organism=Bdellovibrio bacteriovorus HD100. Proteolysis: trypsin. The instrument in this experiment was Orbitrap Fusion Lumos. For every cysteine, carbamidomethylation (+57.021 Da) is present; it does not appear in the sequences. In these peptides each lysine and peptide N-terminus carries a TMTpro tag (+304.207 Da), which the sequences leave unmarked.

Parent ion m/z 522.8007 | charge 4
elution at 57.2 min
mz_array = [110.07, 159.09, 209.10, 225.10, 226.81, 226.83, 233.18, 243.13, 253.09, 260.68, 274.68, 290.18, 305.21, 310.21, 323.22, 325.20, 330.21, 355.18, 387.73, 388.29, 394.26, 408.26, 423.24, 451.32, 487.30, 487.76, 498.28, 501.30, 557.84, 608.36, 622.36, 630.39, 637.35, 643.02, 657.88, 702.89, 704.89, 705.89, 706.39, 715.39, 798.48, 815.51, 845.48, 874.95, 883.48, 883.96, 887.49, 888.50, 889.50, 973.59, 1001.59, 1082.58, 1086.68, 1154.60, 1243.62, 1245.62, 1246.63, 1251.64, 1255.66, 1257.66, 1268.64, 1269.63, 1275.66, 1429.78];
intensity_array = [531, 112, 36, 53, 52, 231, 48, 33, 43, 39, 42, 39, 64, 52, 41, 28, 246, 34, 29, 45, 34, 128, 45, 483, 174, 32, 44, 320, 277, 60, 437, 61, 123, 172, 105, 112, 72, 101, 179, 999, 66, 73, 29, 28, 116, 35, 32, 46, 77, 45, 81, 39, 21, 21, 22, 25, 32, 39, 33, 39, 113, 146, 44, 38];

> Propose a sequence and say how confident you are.
RSVPAWLEADHAK
How sure: 99%

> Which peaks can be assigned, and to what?
110.07 immonium H; 159.09 immonium W; 209.10 internal HA; 225.10 internal DH-CO; 243.13 internal LE; 253.09 internal DH; 274.68 b2++; 305.21 whole tag; 330.21 y3++; 355.18 internal PAW; 387.73 y4++; 408.26 b5++; 423.24 y5++; 451.32 y1; 487.76 y6++; 501.30 b6++; 557.84 b7++; 622.36 b8++; 630.39 b3-NH3; 637.35 y8++; 657.88 b9++; 715.39 b10++; 798.48 b5-NH3; 815.51 b5; 845.48 y5; 973.59 a6; 1001.59 b6; 1429.78 b10

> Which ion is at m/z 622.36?
The peak at m/z 622.36 is the ion b8++, which here means the first 8 residues (RSVPAWLE), charge 2+.

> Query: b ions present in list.
b2, b5, b6, b7, b8, b9 and b10.

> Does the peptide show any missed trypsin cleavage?
Missed after R1; count 1.

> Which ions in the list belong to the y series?
y1, y3, y4, y5, y6 and y8.